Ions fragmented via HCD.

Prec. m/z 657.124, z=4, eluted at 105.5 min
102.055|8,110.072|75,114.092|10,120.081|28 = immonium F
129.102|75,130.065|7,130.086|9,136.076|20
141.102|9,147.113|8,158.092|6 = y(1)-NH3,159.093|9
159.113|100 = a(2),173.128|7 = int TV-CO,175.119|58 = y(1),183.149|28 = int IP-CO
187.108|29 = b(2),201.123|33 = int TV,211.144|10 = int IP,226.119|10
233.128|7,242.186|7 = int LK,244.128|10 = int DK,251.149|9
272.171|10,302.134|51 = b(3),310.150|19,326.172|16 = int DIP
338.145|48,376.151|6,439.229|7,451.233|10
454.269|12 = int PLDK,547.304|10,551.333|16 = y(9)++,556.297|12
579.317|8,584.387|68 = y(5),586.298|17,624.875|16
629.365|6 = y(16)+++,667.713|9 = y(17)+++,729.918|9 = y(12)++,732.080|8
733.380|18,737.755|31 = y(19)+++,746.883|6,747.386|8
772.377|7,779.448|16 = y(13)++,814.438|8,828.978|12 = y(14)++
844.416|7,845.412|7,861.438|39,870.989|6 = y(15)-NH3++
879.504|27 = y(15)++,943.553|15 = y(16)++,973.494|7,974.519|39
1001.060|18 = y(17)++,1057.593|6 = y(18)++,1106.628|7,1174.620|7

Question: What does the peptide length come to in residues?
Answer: 23 residues.

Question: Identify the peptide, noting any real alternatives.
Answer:
1. SVDIPLDKTVVNKDVFRDPALKR - secure, 99%

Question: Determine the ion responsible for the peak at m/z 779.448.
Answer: What appears at m/z 779.448 is y(13)++, namely the last 13 residues (VNKDVFRDPALKR), charge 2+.

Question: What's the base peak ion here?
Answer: For m/z 159.113, the assignment is a(2): the first 2 residues (SV), charge 1+, minus CO.

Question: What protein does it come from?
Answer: Large ribosomal subunit protein eL27 (RPL27, P61353), residues 86 to 108.

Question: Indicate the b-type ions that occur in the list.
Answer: b2 and b3.